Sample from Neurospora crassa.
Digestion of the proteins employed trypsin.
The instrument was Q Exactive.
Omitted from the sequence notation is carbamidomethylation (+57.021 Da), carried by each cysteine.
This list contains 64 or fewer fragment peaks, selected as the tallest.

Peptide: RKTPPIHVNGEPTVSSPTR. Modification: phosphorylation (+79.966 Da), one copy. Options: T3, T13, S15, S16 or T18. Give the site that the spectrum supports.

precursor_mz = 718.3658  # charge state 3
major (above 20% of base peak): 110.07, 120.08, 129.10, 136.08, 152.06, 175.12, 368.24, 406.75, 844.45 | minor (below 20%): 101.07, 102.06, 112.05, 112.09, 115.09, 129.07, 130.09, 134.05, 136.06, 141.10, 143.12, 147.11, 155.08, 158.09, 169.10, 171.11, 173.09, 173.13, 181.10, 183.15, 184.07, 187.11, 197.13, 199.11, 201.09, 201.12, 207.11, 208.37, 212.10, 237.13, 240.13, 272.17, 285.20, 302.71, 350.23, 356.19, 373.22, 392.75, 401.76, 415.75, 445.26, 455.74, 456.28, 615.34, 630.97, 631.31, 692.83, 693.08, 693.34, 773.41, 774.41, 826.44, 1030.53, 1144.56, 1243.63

y8 at 844.45, y10 at 1030.53 and y11 at 1144.56 can be matched with the modification on T3, but not with it on T13. Ion(s) y8 at 844.45, y10 at 1030.53 and y11 at 1144.56: match for T3, no match for S15. The observation of y8 at 844.45, y10 at 1030.53 and y11 at 1144.56 is consistent with T3 and inconsistent with S16. Result: site T3, RKT[+79.9663]PPIHVNGEPTVSSPTR.

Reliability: 99%
Annotation: 102.06 = E immonium, 110.07 = H immonium, 112.09 = R-NH3 immonium, 158.09 = y1-NH3, 175.12 = y1, 285.20 = b2, 356.19 = y3-NH3, 368.24 = b3-H3PO4, 373.22 = y3, 406.75 = b7-H3PO4^2+, 445.26 = int. PPIH, 455.74 = b7^2+, 456.28 = b8-H3PO4^2+, 773.41 = b6, 826.44 = y8-H2O, 844.45 = y8, 1030.53 = y10, 1144.56 = y11, 1243.63 = y12